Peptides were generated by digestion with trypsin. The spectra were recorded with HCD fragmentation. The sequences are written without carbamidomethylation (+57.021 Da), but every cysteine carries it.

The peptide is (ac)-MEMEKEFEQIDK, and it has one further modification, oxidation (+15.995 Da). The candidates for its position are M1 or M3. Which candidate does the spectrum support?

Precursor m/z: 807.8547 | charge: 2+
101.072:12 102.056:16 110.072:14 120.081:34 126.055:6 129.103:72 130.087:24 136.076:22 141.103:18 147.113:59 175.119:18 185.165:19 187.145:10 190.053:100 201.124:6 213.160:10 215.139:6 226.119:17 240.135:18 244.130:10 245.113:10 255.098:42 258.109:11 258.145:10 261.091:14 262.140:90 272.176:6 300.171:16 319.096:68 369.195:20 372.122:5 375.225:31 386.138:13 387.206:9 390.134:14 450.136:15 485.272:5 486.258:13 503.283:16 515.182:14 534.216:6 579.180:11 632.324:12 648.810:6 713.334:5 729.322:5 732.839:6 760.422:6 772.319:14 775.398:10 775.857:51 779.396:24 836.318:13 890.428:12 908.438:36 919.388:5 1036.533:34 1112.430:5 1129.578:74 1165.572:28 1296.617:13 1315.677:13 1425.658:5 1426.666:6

Site assignment: M1 ((ac)-M(ox)EMEKEFEQIDK). Take b1 at 190.053, b2 at 319.096 and y10 at 1296.617: this evidence fits M1 and not M3.

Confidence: 99%
Annotation: 147.113 = y1; 262.140 = y2; 375.225 = y3; 503.283 = y4; 632.324 = y5; 779.396 = y6; 908.438 = y7; 1036.533 = y8; 1165.572 = y9; 1296.617 = y10; 648.810 = y10²⁺; 1425.658 = y11; 713.334 = y11²⁺; 190.053 = b1; 319.096 = b2; 450.136 = b3; 579.180 = b4; 836.318 = b6; 1112.430 = b8; 129.103 = y1-H2O; 130.087 = y1-NH3; 244.130 = y2-H2O; 245.113 = y2-NH3; 485.272 = y4-H2O; 486.258 = y4-NH3; 890.428 = y7-H2O; 255.098 = b2-CH4SO; 386.138 = b3-CH4SO; 515.182 = b4-CH4SO; 772.319 = b6-CH4SO; 919.388 = b7-CH4SO; 775.857 = prec-CH4SO²⁺; 240.135 = internal EK-H2O; 258.109 = internal EQ; 258.145 = internal EK; 261.091 = internal EM; 372.122 = internal EME-H2O; 390.134 = internal EME; 534.216 = internal EFEQ; 101.072 = Imm-Q; 102.056 = Imm-E; 120.081 = Imm-F; 1426.666 = y11+i